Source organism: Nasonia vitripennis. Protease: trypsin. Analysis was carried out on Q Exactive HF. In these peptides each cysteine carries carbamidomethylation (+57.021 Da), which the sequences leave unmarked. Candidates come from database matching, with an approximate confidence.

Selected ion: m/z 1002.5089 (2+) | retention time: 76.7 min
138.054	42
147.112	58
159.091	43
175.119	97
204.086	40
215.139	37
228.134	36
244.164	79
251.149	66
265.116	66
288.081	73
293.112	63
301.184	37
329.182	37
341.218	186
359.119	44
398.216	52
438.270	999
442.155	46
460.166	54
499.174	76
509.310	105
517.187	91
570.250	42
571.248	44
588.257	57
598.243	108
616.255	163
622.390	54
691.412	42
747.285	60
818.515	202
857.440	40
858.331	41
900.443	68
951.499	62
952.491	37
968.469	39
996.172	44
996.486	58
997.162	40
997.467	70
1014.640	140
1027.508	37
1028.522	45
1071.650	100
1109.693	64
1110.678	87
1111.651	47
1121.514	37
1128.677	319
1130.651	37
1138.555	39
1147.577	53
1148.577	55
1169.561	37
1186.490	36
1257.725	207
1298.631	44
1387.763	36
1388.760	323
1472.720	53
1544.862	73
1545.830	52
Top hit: DGDATGVMEGGPVPVLAPPPK 99%
Modified residues: none | Formula: C88H142N22O29S | Theoretical neutral mass: 2003.0034 Da | Precursor error: -0.1 ppm | Backbone bonds with an ion: 16 of 20 | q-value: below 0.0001 | From protein: Protein stoned-B (A0A7M7TDC4) | Residues: 541-561 | Observed mass: 2003.003 Da | Residues whose order the peaks leave open: D1-D3, P12-V13, P14-V15
Interpreted peaks: 438.270 [y4] | 1388.760 [y14] | 1128.677 [y12] | 1257.725 [y13] | 818.515 [y8] | 341.218 [y3] | 616.255 [b7] | 1014.640 [y10] | 598.243 [b7-H2O] | 509.310 [y5] | 1071.650 [y11] | 517.187 [b6] | 244.164 [y2] | 499.174 [b6-H2O] | 288.081 [b3] | 1544.862 [y16] | 747.285 [b8] | 147.112 [y1] | 588.257 [a7] | 622.390 [y6] | 460.166 [b5] | 1111.651 [y12-NH3] | 442.155 [b5-H2O] | 359.119 [b4] | 858.331 [b9-H2O] | 329.182 [int ATGV] | 1186.490 [b13]